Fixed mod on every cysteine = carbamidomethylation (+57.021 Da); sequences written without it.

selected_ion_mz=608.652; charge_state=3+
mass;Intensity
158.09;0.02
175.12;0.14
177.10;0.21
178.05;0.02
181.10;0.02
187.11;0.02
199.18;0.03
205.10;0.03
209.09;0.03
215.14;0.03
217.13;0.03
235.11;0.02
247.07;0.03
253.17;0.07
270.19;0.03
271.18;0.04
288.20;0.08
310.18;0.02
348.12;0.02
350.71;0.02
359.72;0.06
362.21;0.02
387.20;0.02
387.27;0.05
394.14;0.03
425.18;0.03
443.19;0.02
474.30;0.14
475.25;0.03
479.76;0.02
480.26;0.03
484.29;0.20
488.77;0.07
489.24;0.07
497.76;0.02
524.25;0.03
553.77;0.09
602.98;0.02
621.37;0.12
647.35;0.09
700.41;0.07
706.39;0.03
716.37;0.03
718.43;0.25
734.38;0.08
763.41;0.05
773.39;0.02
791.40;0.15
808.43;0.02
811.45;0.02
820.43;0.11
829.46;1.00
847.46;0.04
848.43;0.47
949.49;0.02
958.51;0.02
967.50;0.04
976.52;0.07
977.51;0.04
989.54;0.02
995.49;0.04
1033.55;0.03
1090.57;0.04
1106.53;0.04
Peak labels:
158.09	y(1)-NH3
175.12	y(1)
177.10	int. GF-CO
181.10	int. E[Dehydrated]P-CO
187.11	int. SV
205.10	int. GF
209.09	int. E[Dehydrated]P
235.11	int. FS
253.17	b(2)-NH3
270.19	b(2)
271.18	y(2)-NH3
288.20	y(2)
350.71	y(6)-H2O 2+
359.72	y(6) 2+
387.20	b(7)-H2O 2+
387.27	y(3)
443.19	int. E[Dehydrated]PFS
474.30	y(4)
479.76	y(8)-H2O 2+
484.29	b(4)
488.77	y(8) 2+
489.24	b(9)-H2O 2+
553.77	b(10) 2+
602.98	parent-NH3 3+
621.37	y(5)
647.35	b(5)
700.41	y(6)-H2O
706.39	a(6)
716.37	b(6)-H2O
718.43	y(6)
734.38	b(6)
763.41	a(7)
773.39	b(7)-H2O
791.40	b(7)
811.45	y(7)-H2O
820.43	a(8)
829.46	y(7)
848.43	b(8)
958.51	y(8)-H2O
967.50	a(9)
976.52	y(8)
995.49	b(9)
1033.55	y(9)
1090.57	y(10)
1106.53	b(10)
Best candidate: LRVDYSGGFE[Dehydrated]PFSVLR
Assignment confidence: 90%
Also possible: none
Formula: C85H126N22O23; Calculated mass: 1822.9366 Da; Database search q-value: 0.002; Source protein: Double-strand break repair protein MRE11 (MRE11, P49959); Protein positions: 365-380; Residues whose order the peaks leave open: L1-R2, V3-D4

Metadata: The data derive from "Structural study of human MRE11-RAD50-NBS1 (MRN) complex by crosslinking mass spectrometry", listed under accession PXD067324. The analysed material came from Homo sapiens. The sample: material: purified recombinant MRN complex with ATM and DNA; strain: Expi293F (expression host); treatment: BS3 crosslinking with 80 bp dsDNA, ATP and ATM; extract: in-gel trypsin digest. Proteins were cut into peptides with trypsin. Measurements were performed with Orbitrap Exploris 480 as the instrument. Where isotope peaks gave a fragment's charge, it was converted to its singly charged m/z.